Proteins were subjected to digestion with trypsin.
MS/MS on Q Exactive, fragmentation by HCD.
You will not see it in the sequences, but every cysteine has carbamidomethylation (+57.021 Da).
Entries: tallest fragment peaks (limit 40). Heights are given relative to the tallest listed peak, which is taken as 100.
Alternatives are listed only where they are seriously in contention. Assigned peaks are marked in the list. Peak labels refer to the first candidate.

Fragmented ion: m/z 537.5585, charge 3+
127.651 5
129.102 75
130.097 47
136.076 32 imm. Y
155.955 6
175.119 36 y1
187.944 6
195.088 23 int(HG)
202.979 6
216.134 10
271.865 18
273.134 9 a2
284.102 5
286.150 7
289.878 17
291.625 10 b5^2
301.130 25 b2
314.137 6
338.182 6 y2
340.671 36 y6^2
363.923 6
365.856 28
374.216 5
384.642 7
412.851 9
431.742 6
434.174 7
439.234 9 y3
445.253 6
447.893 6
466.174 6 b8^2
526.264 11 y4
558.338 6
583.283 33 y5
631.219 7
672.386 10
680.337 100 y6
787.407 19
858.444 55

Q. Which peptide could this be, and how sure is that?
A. YHGHSM(ox)SDPGSTYR - 0.99

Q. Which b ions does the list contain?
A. b2, b5 and b8.